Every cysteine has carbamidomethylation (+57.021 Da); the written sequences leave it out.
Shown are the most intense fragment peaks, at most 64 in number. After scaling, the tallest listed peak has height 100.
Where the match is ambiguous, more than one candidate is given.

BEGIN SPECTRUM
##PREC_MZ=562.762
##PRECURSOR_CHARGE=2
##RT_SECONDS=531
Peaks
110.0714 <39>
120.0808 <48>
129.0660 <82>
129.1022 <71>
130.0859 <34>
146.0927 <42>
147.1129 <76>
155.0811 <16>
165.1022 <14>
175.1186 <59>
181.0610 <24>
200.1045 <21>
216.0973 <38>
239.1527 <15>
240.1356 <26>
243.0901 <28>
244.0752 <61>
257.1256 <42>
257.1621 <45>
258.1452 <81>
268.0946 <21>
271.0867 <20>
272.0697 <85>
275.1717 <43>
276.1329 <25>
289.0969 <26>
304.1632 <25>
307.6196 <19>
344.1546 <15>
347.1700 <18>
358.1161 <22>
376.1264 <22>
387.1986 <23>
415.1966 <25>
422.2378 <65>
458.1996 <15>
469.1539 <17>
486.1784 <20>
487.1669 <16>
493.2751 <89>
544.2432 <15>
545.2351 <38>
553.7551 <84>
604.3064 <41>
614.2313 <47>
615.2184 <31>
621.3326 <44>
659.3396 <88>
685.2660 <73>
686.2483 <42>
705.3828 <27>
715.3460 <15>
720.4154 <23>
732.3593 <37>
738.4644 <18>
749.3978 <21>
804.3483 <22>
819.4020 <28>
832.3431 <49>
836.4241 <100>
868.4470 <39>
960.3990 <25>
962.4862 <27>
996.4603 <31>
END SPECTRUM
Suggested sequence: QCSQQAFQK
Confidence: very high
Other possibilities: none close
Modified residues: only the fixed ones; Theoretical neutral mass: 1123.5080 Da; Cleavages seen: 8 of 8; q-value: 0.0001; Source protein: ATP-dependent (S)-NAD(P)H-hydrate dehydratase (NAXD, E1BNQ4); Observed mass: 1123.509 Da
Peak identities: 836.4241 -> y7, 493.2751 -> y4, 272.0697 -> b2-NH3, 553.7551 -> precursor-H2O++, 258.1452 -> y2-NH3, 147.1129 -> y1, 685.2660 -> b6-H2O, 129.1022 -> y1-H2O, 422.2378 -> y3, 832.3431 -> b7-H2O, 120.0808 -> Imm-F, 614.2313 -> b5-H2O, 257.1621 -> y2-H2O, 621.3326 -> y5, 275.1717 -> y2, 686.2483 -> b6-NH3, 257.1256 -> internal QQ, 604.3064 -> y5-NH3, 216.0973 -> internal SQ, 732.3593 -> y6-NH3, 130.0859 -> y1-NH3, 996.4603 -> y8, 615.2184 -> b5-NH3, 819.4020 -> y7-NH3, 289.0969 -> b2, 276.1329 -> internal FQ, 415.1966 -> internal SQQA, 960.3990 -> b8-H2O, 376.1264 -> b3, 358.1161 -> b3-H2O, 749.3978 -> y6, 200.1045 -> internal QA, 486.1784 -> b4-H2O, 271.0867 -> b2-H2O, 347.1700 -> internal QAF, 487.1669 -> b4-NH3, 344.1546 -> internal SQQ

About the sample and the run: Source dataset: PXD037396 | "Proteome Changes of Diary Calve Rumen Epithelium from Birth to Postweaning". The sample is from Bos taurus. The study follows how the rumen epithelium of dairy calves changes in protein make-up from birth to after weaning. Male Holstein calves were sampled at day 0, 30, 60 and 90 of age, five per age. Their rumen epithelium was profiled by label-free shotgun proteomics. The sample: strain: Holstein; material: rumen epithelium. Proteins were cut into peptides with trypsin. The instrument was Q Exactive HF, and the fragmentation method was HCD.